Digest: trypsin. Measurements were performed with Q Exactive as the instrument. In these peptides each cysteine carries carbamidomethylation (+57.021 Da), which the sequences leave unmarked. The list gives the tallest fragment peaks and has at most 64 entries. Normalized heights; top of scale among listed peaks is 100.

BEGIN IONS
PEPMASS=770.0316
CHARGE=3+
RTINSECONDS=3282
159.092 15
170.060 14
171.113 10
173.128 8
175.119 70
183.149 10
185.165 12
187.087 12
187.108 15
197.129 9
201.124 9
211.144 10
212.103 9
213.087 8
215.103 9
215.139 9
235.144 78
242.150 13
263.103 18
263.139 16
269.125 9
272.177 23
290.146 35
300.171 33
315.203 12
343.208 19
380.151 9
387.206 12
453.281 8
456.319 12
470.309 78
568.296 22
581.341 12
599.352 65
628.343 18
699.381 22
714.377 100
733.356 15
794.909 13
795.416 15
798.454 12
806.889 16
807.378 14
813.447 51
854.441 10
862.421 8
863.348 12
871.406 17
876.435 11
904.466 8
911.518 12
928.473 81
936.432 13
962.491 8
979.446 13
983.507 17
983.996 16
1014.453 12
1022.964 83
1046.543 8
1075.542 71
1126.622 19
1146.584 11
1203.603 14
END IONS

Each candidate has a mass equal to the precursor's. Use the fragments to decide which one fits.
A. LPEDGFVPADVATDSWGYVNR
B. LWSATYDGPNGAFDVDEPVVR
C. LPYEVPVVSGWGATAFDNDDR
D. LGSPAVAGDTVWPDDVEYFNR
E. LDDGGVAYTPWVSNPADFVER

B: LWSATYDGPNGAFDVDEPVVR. Looking at matched b and y ions, we get 2 for A, 11 for B, 5 for C, 2 for D and 2 for E.

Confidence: 0.99
Peak annotations: 714.377: y6; 928.473: y8; 470.309: y4; 1075.542: y9; 175.119: y1; 599.352: y5; 813.447: y7; 300.171: b2; 272.177: a2; 263.103: internal-FD; 159.092: immonium W; 187.108: internal-DV-CO; 1203.603: y11; 387.206: b3; 581.341: y5-H2O; 1146.584: y10; 269.125: internal-GPN; 212.103: internal-PN; 215.103: internal-DV; 197.129: internal-PV; 453.281: y4-NH3